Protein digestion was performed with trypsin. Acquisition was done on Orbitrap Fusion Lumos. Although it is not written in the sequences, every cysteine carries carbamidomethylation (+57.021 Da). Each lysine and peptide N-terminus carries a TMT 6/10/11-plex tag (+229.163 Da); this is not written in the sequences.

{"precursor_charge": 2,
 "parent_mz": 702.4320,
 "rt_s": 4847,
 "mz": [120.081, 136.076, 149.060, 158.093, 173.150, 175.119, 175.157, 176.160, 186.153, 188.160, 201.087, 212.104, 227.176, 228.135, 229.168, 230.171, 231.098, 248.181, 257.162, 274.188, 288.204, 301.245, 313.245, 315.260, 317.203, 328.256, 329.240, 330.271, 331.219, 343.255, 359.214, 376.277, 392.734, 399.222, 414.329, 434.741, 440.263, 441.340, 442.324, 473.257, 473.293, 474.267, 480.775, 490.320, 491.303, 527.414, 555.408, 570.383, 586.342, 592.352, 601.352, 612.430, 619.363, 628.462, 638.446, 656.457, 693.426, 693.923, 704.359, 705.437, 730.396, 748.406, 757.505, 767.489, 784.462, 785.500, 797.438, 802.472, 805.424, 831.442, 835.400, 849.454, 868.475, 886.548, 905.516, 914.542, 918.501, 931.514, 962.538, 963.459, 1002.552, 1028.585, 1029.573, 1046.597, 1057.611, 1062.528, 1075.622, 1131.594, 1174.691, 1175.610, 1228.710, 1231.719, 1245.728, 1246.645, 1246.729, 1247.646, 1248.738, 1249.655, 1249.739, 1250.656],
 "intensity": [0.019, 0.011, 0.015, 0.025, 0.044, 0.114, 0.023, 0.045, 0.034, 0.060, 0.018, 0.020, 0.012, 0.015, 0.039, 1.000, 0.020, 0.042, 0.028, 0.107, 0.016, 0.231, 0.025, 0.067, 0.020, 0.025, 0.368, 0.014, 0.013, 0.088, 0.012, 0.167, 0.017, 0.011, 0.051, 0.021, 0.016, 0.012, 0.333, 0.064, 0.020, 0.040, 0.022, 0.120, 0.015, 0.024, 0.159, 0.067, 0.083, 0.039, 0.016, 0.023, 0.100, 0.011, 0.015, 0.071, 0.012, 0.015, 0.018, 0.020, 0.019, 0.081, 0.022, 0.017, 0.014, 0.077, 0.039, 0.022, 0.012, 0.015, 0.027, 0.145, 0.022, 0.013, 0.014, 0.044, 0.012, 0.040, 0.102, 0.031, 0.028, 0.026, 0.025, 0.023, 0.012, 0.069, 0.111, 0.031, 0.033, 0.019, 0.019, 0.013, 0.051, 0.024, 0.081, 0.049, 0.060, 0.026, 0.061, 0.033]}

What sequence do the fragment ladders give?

The precursor's neutral mass is 1402.849 Da, given m/z 702.4320 and charge 2+.

y series, C-terminal end first, starting from the mass of water plus a proton (19.018):
y1 376.277: +357.259 = K(+229.16)
y2 490.320: +114.043 = N
y3 619.363: +129.043 = E
y4 748.406: +129.043 = E
y5 849.454: +101.048 = T
y6 962.538: +113.084 = L/I
y7 1075.622: +113.084 = L/I
From the last y ion to the whole peptide (MH+): 328.23 = V with the terminal +229.16

b ions in order from the N-terminus, measured from a proton (1.007):
b1 329.240: +328.233 = V with the terminal +229.16
b2 442.324: +113.084 = L/I
b3 555.408: +113.084 = L/I
b4 656.457: +101.049 = T
b5 785.500: +129.043 = E
b6 914.542: +129.042 = E
b7 1028.585: +114.043 = N
What is left from the last b ion to MH+ less water: 357.26 = K(+229.16)

Answer: the peptide is VLLTEENK, with calculated mass 1402.844 Da. The masses do not tell L from I, so that choice is not read from the ladders.

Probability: 99%
Fragment annotation: internal-LL at 227.176; intact tag at 230.171; internal-TE at 231.098; a(1) at 301.245; b(1) at 329.240; y(1) at 376.277; a(2) at 414.329; b(2) at 442.324; y(6)-17(2+) at 473.257; y(2)-17 at 473.293; y(2) at 490.320; a(3) at 527.414; b(3) at 555.408; y(3)-18 at 601.352; y(3) at 619.363; a(4) at 628.462; b(4)-18 at 638.446; b(4) at 656.457; p-18(2+) at 693.426; p-17(2+) at 693.923; y(4)-18 at 730.396; y(4) at 748.406; a(5) at 757.505; b(5)-18 at 767.489; b(5) at 785.500; y(5)-18 at 831.442; y(5) at 849.454; a(6) at 886.548; b(6) at 914.542; y(6) at 962.538; b(7) at 1028.585; y(7)-18 at 1057.611; y(7) at 1075.622
Likely interfering peptide: QDLPNAM[+15.9949]NAAEITDK [z=3] - y(2) at 491.303; b(3) at 586.342; y(3) at 592.352; y(4) at 705.437; b(5) at 797.438; b(6) at 868.475; y(6) at 905.516